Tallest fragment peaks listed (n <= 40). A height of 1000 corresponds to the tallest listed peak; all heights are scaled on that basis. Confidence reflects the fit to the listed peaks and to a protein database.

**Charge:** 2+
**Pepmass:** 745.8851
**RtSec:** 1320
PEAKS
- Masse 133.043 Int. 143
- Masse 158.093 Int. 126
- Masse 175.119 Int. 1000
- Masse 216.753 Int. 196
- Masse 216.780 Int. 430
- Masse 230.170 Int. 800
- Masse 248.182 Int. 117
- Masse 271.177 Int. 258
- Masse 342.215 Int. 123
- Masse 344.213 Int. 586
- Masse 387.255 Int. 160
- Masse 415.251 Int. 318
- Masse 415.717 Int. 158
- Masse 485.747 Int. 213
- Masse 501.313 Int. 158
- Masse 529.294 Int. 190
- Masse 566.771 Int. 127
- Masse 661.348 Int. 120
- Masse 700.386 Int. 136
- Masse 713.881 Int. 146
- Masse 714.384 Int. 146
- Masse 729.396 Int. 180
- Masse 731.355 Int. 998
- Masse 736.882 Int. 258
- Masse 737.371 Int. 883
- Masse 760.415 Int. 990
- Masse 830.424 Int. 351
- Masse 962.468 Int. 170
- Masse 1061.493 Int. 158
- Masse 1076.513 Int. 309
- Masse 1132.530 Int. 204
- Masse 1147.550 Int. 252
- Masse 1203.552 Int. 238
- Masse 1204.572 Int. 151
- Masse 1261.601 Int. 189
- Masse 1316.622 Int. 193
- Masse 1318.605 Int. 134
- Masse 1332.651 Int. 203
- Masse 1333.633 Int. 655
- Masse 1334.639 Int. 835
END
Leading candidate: [TMT6plex]-NANSDVC[Carbamidomethyl]AAALR 0.99
Mods: a TMT 6/10/11-plex tag on the N-terminus and carbamidomethylation on C7
Calculated mass: 1489.7510 Da
Mass error: +3.1 ppm
Matched intensity: 68%
Bonds covered: 10 of 11
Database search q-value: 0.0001
Protein match: Proline-, glutamic acid- and leucine-rich protein 1 (Pelp1, A0A0G2JSQ9)
Residues: 564-575
Measured neutral mass: 1489.756 Da
Order taken from the database: S4-D5
Fragment ions:
| m/z | ion |
|---|---|
| 133.043 | imm. C(cam) |
| 158.093 | y1-NH3 |
| 175.119 | y1 |
| 230.170 | cleaved tag |
| 271.177 | y2-NH3 |
| 342.215 | y3-NH3 |
| 344.213 | b1 |
| 387.255 | a2 |
| 415.251 | b2 |
| 501.313 | y5 |
| 529.294 | b3 |
| 661.348 | y6 |
| 731.355 | b5 |
| 736.882 | precursor-H2O 2+ |
| 737.371 | precursor-NH3 2+ |
| 760.415 | y7 |
| 830.424 | b6 |
| 962.468 | y9 |
| 1061.493 | b8 |
| 1076.513 | y10 |
| 1132.530 | b9 |
| 1147.550 | y11 |
| 1203.552 | b10 |

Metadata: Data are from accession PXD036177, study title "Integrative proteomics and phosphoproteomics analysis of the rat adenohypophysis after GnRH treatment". Origin (species): Rattus norvegicus. Conditions of this sample: material: adenohypophysis; multiplexed conditions: negative control and GnRH (gonadorelin) treated. The enzyme used for digestion was trypsin. Instrument and fragmentation method: Q Exactive HF, HCD.